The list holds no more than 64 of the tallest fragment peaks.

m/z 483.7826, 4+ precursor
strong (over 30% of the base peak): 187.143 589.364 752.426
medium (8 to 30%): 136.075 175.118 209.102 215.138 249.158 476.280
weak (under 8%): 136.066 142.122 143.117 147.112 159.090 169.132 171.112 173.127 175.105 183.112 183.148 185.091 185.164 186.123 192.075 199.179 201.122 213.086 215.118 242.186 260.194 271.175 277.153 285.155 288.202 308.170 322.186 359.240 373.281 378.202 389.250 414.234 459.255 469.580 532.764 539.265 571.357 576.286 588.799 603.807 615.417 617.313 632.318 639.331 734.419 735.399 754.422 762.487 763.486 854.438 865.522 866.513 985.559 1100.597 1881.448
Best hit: LIAHVIGKDPDTDLALLK
Match confidence: fairly confident
Modified residues: none
Formula: C88H150N22O26
Calculated mass: 1931.1092 Da
Mass error: -4.1 ppm
Backbone bonds with an ion: 5 of 17
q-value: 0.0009
From protein: Putative periplasmic serine endoprotease DegP-like (NITMOv2_2058, A0A0K2GC01)
Neutral mass: 1931.101 Da
Order taken from the database: L1-K8, P10-A15
Ion assignments: 147.112: y_1 | 187.143: y_3 2+ | 199.179: a_2 | 242.186: y_2-H2O | 260.194: y_2 | 308.170: AHV internal | 322.186: IAH internal | 373.281: y_3 | 414.234: IGKD internal | 985.559: y_9 | 1100.597: y_10

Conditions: Sample: Nitrospira moscoviensis. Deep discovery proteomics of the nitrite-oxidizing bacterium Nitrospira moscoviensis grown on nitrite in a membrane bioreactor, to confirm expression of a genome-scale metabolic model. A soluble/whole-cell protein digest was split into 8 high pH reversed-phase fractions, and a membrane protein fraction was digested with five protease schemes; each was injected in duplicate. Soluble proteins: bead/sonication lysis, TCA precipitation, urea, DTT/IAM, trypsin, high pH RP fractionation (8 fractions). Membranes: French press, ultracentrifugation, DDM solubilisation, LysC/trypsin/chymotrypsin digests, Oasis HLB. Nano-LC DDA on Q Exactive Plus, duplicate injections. Experimental condition: run type: fraction series; strain: M-1; genome: NZ_CP011801.1; material: cells; medium: NOB mineral salts medium with nitrite; setting: membrane bioreactor, steady state; extract: soluble protein fraction, high pH reversed-phase fractionated; fraction: high pH fraction 6. Enzymatic digestion was performed using trypsin.